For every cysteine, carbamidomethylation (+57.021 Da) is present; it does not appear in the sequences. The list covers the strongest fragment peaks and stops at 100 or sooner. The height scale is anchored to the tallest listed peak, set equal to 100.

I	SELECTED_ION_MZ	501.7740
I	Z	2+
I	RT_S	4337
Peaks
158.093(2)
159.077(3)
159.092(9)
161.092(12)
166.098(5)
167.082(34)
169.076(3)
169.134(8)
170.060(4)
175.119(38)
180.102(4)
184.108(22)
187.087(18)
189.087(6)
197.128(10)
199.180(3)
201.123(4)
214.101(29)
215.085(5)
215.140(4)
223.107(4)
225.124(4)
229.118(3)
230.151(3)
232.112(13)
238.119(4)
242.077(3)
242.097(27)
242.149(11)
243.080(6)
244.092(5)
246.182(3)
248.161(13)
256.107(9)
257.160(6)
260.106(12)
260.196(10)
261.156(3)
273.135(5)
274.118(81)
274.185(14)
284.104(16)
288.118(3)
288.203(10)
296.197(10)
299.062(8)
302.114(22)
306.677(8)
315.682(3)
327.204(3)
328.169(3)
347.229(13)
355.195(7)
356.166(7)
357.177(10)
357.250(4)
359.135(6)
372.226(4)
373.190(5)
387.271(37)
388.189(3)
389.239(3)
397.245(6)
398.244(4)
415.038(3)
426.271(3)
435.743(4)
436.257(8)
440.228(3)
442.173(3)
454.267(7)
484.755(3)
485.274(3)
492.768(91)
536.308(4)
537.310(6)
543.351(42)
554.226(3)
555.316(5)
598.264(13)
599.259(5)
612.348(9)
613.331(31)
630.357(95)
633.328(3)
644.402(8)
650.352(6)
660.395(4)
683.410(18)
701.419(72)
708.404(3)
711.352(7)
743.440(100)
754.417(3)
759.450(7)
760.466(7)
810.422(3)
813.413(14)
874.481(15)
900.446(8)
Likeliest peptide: QMIQDIVR, probability 99%
Modified residues: none
Elemental formula: C42H75N13O13S
Precursor error: +0.6 ppm
Explained intensity: 46%
Bonds covered: 6 of 7
Protein: Polyribonucleotide nucleotidyltransferase (pnp, O66593)
Location: 611-618
Precursor neutral mass: 1001.533 Da
Peak identities: y1-17 (158.09); y1 (175.12); DI-28 internal (201.12); DI internal (229.12); a2 (232.11); b2-18 (242.10); IQ internal (242.15); b2-17 (243.08); QD internal (244.09); y2-17 (257.16); b2 (260.11); y2 (274.19); y5-18^2+ (306.68); y5^2+ (315.68); b3-17 (356.17); IQD internal (357.18); y6^2+ (372.23); b3 (373.19); y3 (387.27); y4-17 (485.27); precursor-18^2+ (492.77); b5-18 (598.26); y5-18 (612.35); y5-17 (613.33); y5 (630.36); b6-18 (711.35); y6 (743.44); b7-18 (810.42); y7 (874.48)
Probably co-isolated: TSYNFELK (2+), giving b2 (189.09); y2 (260.20); y3 (389.24); y4 (536.31); y5 (650.35); y6 (813.41); y7 (900.45)

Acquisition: Biological source: Aquifex aeolicus. Recorded for this sample: strain: VF5; material: cells; medium: SME mineral medium with thiosulfate under H2/CO2; time: late exponential phase; extract: total protein extract (5% SDS), S-Trap digestion. Digest: trypsin. How were the spectra acquired? On Q Exactive, using HCD.